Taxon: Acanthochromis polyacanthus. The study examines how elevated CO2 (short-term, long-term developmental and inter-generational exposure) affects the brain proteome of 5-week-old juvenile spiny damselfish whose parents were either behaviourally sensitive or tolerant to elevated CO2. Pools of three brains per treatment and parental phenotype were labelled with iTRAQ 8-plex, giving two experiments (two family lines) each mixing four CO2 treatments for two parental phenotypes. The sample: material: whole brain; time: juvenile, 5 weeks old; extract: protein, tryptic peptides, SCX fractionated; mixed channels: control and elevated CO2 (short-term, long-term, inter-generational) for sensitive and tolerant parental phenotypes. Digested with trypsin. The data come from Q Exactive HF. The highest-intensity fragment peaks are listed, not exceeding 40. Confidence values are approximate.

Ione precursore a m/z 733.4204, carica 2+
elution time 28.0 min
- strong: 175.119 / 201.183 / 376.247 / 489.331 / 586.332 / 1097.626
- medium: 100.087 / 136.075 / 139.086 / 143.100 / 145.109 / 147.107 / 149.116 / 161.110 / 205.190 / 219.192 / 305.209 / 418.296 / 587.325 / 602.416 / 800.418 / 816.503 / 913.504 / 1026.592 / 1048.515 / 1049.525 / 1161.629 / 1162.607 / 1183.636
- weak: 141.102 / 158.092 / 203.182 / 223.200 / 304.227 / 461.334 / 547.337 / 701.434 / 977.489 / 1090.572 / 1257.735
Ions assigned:
175.12,y1
977.49,y8
1090.57,y9
376.25,b1
489.33,b2
602.42,b3
816.50,b5
158.09,y1-NH3
800.42,y7-CH4SO
913.50,y8-CH4SO
1026.59,y9-CH4SO
461.33,a2
305.21,tag ion
Likeliest peptide: (itraq8)-ALIVDQLSM(ox)R (0.99)
Elemental formula: C56[13C]7H112N17[15N]O19S
Matched intensity: 37%
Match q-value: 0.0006
Observed mass: 1464.826 Da
Stretches of unproven order: V4-D5, Q6-M9